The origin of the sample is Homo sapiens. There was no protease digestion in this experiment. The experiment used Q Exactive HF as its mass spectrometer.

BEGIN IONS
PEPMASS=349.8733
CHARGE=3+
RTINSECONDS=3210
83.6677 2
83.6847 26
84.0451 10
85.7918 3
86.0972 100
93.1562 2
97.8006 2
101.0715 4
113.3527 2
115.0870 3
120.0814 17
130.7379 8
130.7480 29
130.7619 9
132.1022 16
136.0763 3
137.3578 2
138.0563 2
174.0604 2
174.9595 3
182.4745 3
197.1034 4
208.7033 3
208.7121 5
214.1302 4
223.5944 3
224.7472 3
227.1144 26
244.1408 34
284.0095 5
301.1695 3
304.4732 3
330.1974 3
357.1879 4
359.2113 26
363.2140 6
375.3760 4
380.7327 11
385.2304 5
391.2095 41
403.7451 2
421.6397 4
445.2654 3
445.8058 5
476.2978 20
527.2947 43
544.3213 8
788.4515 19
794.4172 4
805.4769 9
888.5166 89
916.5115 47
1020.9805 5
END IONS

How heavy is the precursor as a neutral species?
1046.598 Da, i.e. (m/z − 1.00728) × 3.

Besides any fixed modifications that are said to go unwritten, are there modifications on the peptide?
No reportable modification.

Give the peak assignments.
84.0451 -> immonium Q-NH3; 86.0972 -> immonium L/I; 101.0715 -> immonium Q; 120.0814 -> immonium F; 132.1022 -> y1; 214.1302 -> int. GR; 227.1144 -> b2-NH3; 244.1408 -> b2; 359.2113 -> b6 2+; 363.2140 -> a3; 391.2095 -> b3; 527.2947 -> y5-NH3; 544.3213 -> y5; 788.4515 -> b7; 888.5166 -> a8; 916.5115 -> b8

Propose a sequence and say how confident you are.
#1 SRFLGRAQL: very strong

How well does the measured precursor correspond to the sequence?
-0.4 ppm, based on a calculated m/z of 349.8734.

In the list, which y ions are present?
y1 and y5.